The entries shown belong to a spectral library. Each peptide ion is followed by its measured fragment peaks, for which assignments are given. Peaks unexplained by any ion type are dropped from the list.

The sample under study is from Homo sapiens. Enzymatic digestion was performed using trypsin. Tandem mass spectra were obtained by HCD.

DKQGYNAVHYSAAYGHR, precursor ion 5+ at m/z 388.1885
110.072/196 [imm(H)]
136.076/1000 [imm(Y)]
156.594/27 [y2^2]
158.093/68 [y1-NH3]
175.120/219 [y1]
178.087/29 [b3-NH3^2]
185.105/38 [y3^2]
186.089/35 [internal QG]
195.088/49 [internal GH]
226.119/85 [b2-H2O]
237.136/54 [internal VH]
266.636/82 [y4^2]
273.135/43 [internal HY-CO]
301.129/90 [internal HY]
302.159/36 [y5^2]
308.174/29 [internal AVH]
312.180/73 [y2]
345.146/36 [b6-NH3^2]
369.201/421 [y3]
372.191/26 [b3]
411.203/27 [y11^3]
412.183/36 [b4-NH3]
429.212/71 [b4]
531.251/41 [y9^2]
532.265/323 [y4]
603.303/101 [y5]
674.342/59 [y6]
743.359/30 [y7-H2O]
761.374/120 [y7]
924.439/81 [y8]
Confidence in the match: 0.99

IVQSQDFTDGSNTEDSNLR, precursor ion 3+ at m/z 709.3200
120.081/229 [imm(F)]
175.119/151 [y1]
185.164/687 [a2]
198.087/82 [internal QS-H2O]
202.082/58 [internal SN]
213.159/342 [b2]
216.097/228 [internal QS]
228.134/126 [internal VQ]
235.107/82 [internal DF-CO]
263.102/57 [internal DF]
288.202/113 [y2]
326.144/64 [internal QSQ-H2O]
331.124/135 [internal SQD]
341.218/269 [b3]
344.155/71 [internal QSQ]
364.150/57 [internal DFT]
402.245/85 [y3]
428.250/63 [b4]
459.180/103 [internal QSQD]
465.718/94 [y8-H2O^2]
466.212/119 [y8-NH3^2]
478.195/56 [internal SQDF]
489.277/575 [y4]
509.233/76 [y9-H2O^2]
509.729/67 [y9-NH3^2]
595.258/91 [y11-H2O^2]
595.752/112 [y11-NH3^2]
604.305/1000 [y5]
645.778/117 [y12-H2O^2]
646.274/133 [y12-NH3^2]
654.785/119 [y12^2]
671.340/161 [b6]
715.339/86 [y6-H2O]
733.346/866 [y6]
816.386/71 [y7-H2O]
818.400/57 [b7]
834.393/596 [y7]
930.422/111 [y8-H2O]
931.408/170 [y8-NH3]
948.436/311 [y8]
1018.440/85 [y9-NH3]
1035.469/115 [y9]
1074.481/76 [b10-NH3]
1075.472/104 [y10-NH3]
1092.492/151 [y10]
1189.501/117 [y11-H2O]
1190.500/174 [y11-NH3]
1207.517/239 [y11]
1290.552/71 [y12-H2O]
1291.542/91 [y12-NH3]
1308.569/80 [y12]
Confidence in the match: 0.90

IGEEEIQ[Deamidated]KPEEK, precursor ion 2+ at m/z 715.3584
129.102/317 [y1-H2O]
130.086/134 [y1-NH3]
143.118/93 [a2]
147.113/241 [y1]
159.076/89 [internal GE-CO]
171.113/302 [b2]
187.071/202 [internal GE]
226.155/80 [internal KP]
227.103/80 [internal PE]
241.082/132 [internal EE-H2O]
243.134/79 [internal EI]
258.145/283 [y2-H2O]
259.092/238 [internal EE]
272.160/63 [a3]
276.155/273 [y2]
298.103/62 [internal GEE-H2O]
300.155/231 [b3]
316.114/226 [internal GEE]
354.165/63 [internal EEI-H2O]
356.145/144 [internal PEE]
370.123/70 [internal EEE-H2O]
372.176/78 [internal EEI]
387.187/65 [y3-H2O]
388.135/86 [internal EEE]
411.186/74 [b4-H2O]
429.197/124 [b4]
445.156/238 [internal GEEE]
484.239/168 [y4-H2O]
502.250/1000 [y4]
530.245/80 [a5]
540.229/69 [b5-H2O]
558.239/185 [b5]
565.782/76 [y9^2]
630.345/348 [y5]
658.814/188 [y11^2]
741.378/98 [y6-H2O]
759.387/360 [y6]
872.472/308 [y7]
983.502/71 [y8-H2O]
1001.514/191 [y8]
1130.556/130 [y9]
1316.618/207 [y11]
Confidence in the match: 0.99

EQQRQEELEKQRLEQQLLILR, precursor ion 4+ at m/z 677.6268
101.071/95 [imm(Q)]
102.055/103 [a1]
175.119/160 [y1]
240.098/107 [b2-H2O]
288.202/29 [y2]
401.287/116 [y3]
464.713/32 [b7^2]
513.319/110 [y12^3]
514.372/224 [y4]
594.034/37 [y14^3]
627.452/122 [y5]
637.047/34 [y15^3]
651.673/76 [b15^3]
673.126/432 [precursor-H2O^4]
673.374/1000 [precursor-NH3^4]
673.623/687 [precursor-NH3^4 isotope]
694.348/32 [b16^3]
705.433/90 [y11^2]
705.934/126 [y11^2 isotope]
732.053/28 [b17^3]
769.486/182 [y12^2]
799.371/68 [b6]
817.476/116 [y19^3]
834.000/195 [y13^2]
890.543/67 [y14^2]
891.048/119 [y14^2 isotope]
910.399/66 [b7-H2O]
928.411/99 [b7]
955.066/30 [y15^2]
955.563/66 [y15^2 isotope]
968.482/28 [b15-NH3^2]
1041.507/66 [b8]
Confidence in the match: 0.99